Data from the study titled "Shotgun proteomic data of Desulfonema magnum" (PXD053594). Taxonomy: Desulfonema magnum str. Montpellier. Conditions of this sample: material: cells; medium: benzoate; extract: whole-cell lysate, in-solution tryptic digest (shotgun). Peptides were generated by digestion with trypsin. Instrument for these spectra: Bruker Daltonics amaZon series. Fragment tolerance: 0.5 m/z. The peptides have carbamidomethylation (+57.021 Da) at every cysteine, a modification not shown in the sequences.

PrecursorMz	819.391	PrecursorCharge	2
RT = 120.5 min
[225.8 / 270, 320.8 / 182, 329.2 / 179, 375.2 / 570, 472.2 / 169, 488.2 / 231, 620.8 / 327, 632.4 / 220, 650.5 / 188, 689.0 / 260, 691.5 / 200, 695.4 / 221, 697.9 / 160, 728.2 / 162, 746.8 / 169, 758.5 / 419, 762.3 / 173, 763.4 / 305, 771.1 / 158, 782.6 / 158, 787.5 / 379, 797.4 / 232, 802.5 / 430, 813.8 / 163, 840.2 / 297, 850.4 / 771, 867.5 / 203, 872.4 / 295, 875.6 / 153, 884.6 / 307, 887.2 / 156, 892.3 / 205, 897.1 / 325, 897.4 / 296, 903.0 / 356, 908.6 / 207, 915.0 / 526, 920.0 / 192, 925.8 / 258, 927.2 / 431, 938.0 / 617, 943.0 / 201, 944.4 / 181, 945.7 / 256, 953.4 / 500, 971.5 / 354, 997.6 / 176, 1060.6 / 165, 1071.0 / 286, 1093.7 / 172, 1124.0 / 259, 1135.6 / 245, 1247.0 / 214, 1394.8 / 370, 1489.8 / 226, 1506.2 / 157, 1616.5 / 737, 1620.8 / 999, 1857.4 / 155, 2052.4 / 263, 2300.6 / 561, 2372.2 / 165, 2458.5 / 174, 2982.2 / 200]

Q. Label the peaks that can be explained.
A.
| m/z | ion |
|---|---|
| 375.2 | y3 or b3 |
| 488.2 | b4 |
| 632.4 | y11++ or y5-H2O |
| 650.5 | y5 |
| 689.0 | y12-H2O++ |
| 697.9 | y12++ |
| 762.3 | y13++ |
| 763.4 | y6 |
| 850.4 | y7 |
| 875.6 | b8 |
| 971.5 | b9-NH3 |
| 1093.7 | y9 |
| 1135.6 | b10 |
| 1394.8 | y12 |

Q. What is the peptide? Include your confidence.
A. NEMIGNESLFQDLK
ID confidence: almost certain